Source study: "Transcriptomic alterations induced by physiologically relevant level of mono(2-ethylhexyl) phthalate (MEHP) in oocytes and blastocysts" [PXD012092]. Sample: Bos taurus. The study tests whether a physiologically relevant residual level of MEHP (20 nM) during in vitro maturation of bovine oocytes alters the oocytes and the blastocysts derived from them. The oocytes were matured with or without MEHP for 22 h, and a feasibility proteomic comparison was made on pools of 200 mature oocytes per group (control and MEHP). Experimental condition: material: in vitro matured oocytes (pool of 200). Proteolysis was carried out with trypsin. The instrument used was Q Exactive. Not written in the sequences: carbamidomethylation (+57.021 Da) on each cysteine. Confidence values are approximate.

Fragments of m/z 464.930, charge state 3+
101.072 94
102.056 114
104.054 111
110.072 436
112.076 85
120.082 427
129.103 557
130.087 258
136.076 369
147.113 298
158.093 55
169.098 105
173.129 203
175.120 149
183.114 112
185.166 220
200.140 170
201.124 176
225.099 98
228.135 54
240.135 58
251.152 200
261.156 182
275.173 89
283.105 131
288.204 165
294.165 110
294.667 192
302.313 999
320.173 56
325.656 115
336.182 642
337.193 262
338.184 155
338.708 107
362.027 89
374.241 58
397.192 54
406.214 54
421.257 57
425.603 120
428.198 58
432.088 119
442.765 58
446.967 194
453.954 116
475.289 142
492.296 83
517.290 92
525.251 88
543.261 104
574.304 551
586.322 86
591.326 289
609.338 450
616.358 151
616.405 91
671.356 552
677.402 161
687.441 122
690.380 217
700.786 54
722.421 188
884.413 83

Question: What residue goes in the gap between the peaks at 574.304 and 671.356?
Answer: Here the gap is 97.052, a match for proline (P) with its residue mass of 97.053.

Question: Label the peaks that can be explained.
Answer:
mz,ion
147.11,y1 +K
275.17,y2 +Q
406.21,y3 +M
574.30,y5 +PA
671.36,y6 +P
336.18,y6 2+
251.15,b2 +IH
338.18,b3 +S
609.34,b6 +ITG
722.42,b7 +L
129.10,y1-H2O
130.09,y1-NH3
320.17,b3-H2O
591.33,b6-H2O
397.19,int. PPAM
428.20,int. PAMQ
525.25,int. PPAMQ
101.07,imm Q
104.05,imm M
110.07,imm H

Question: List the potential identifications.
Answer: IHSITGLPPAMQK
Assignment confidence: 99%

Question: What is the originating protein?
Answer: Ubiquitin domain-containing protein UBFD1 (UBFD1, A0AAA9TAT3), residues 161 to 173.

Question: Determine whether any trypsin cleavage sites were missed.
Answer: Count: 0.

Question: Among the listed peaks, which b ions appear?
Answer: b2, b3, b6 and b7.

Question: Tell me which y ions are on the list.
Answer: y1, y2, y3, y5 and y6.